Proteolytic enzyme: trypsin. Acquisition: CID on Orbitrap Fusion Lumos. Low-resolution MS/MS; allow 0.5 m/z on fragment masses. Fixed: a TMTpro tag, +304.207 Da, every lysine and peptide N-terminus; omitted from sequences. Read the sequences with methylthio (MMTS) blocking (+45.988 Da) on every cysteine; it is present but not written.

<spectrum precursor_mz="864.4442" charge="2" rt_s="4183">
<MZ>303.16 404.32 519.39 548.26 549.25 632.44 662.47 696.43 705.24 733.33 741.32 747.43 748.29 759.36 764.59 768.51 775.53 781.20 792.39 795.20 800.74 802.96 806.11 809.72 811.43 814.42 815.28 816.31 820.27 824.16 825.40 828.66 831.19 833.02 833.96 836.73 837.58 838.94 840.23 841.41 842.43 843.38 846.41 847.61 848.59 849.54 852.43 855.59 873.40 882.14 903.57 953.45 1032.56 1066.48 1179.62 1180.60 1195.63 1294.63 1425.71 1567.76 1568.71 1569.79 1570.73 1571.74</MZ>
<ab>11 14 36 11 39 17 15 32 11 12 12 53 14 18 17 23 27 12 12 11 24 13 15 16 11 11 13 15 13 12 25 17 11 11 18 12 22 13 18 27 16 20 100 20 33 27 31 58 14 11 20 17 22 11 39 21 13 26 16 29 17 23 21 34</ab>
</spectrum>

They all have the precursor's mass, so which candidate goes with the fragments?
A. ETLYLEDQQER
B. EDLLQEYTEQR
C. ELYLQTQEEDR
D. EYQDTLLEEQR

Option B. Per candidate, the matched b and y ions number 2 for A, 14 for B, 3 for C and 4 for D.

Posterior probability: 99%
Peaks accounted for:
| m/z | ion |
|---|---|
| 303.16 | y2 |
| 696.43 | y5 |
| 825.40 | y6 |
| 953.45 | y7 |
| 1066.48 | y8 |
| 1179.62 | y9 |
| 1294.63 | y10 |
| 549.25 | b2 |
| 662.47 | b3 |
| 775.53 | b4 |
| 903.57 | b5 |
| 1032.56 | b6 |
| 1195.63 | b7 |
| 1425.71 | b9 |
| 747.43 | a4 |
| 855.59 | parent-H2O²⁺ |
| 1180.60 | y9 M+1 |